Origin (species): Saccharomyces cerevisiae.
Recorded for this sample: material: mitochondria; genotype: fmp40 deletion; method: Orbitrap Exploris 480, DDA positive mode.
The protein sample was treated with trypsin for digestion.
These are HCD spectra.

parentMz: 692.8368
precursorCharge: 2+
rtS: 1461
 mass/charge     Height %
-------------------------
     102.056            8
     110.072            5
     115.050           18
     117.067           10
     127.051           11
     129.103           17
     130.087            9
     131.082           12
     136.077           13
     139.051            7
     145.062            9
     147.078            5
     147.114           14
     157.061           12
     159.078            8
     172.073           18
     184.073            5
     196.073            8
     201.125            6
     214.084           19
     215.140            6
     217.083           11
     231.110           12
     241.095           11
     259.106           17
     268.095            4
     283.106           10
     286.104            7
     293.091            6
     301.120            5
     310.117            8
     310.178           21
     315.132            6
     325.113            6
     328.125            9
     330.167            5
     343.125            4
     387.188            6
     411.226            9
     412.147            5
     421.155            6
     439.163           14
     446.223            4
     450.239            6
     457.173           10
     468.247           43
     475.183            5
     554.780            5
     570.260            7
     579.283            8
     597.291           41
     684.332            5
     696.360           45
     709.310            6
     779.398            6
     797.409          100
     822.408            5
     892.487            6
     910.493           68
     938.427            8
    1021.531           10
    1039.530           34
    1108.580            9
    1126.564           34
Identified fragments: Imm-E (102.06), b2 (115.05), int(GS-CO) (117.07), int(GS-H2O) (127.05), y1-H2O (129.10), y1-NH3 (130.09), int(GT-CO) (131.08), Imm-Y (136.08), int(GS) (145.06), y1 (147.11), int(GT) (159.08), b3 (172.07), int(TV) (201.13), int(LT) (215.14), int(SE) (217.08), a4 (231.11), b4-H2O (241.10), b4 (259.11), y2 (310.18), b5-H2O (328.13), int(SEL) (330.17), int(TVEG) (387.19), y3 (411.23), y4-H2O (450.24), b6-H2O (457.17), y4 (468.25), b6 (475.18), y10-H2O(2+) (554.78), b7-H2O (570.26), y5-H2O (579.28), y5 (597.29), y6 (696.36), y7-H2O (779.40), y7 (797.41), y8-H2O (892.49), y8 (910.49), y9-H2O (1021.53), y9 (1039.53), y10 (1126.56)
Call: GGGSSELTVEGTYK (confidence 99%)
PTMs: none; Formula: C58H93N15O24; Share of listed intensity explained: 79%; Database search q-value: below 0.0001; Protein match: Sorting assembly machinery 35 kDa subunit (SAM35, P14693); Taxon: Saccharomyces cerevisiae; Measured neutral mass: 1383.659 Da; Order not fixed by the main ion series: none